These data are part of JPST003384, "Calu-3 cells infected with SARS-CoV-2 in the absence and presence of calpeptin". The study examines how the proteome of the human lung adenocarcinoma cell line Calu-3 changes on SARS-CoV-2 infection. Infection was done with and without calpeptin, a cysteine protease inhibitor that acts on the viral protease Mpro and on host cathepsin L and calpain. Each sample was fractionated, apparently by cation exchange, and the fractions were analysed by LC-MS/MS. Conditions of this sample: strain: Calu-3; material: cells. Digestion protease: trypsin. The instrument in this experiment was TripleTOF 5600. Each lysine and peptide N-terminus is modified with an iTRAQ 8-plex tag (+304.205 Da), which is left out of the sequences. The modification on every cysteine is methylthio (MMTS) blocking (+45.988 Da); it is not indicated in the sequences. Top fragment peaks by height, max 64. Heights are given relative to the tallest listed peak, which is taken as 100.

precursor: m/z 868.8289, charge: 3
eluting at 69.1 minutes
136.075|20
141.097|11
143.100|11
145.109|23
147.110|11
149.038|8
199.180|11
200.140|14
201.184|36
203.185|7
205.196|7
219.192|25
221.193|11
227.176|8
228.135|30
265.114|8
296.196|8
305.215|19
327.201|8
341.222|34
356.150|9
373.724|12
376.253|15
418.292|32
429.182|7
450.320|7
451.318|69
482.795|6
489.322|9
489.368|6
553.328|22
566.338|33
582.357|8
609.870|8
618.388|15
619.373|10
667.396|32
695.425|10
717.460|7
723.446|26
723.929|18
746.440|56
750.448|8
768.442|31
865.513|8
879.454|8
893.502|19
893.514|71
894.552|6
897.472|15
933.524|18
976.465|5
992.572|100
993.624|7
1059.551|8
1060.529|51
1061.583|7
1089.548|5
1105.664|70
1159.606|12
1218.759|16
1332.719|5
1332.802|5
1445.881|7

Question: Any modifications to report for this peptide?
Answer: No, none to report.

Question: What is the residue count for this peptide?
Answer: 17 residues in total.

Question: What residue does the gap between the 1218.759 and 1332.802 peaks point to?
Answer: The interval measures 114.043 and matches asparagine (N), residue mass 114.043.

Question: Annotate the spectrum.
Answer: 451.318 y1 +K, 566.338 y2 +D, 667.396 y3 +T, 768.442 y4 +T, 897.472 y5 +E, 1060.529 y6 +Y, 1159.606 y7 +V, 418.292 b1 +L, 618.388 b3 +AE, 746.440 b4 +Q, 893.502 b5 +F, 992.572 b6 +V, 1105.664 b7 +L, 1218.759 b8 +L, 1332.802 b9 +N, 1445.881 b10 +L, 865.513 a5, 199.180 int LL-CO, 200.140 int LN-CO, 227.176 int LL, 228.135 int LN, 327.201 int NLV, 136.075 Y immonium, 305.215 whole tag

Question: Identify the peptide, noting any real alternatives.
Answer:
1. LAEQFVLLNLVYETTDK	99%

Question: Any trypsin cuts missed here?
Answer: Missed sites: 0.

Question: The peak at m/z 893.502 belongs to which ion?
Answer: The peak at m/z 893.502 is b5: the first 5 residues (LAEQF), charge 1+.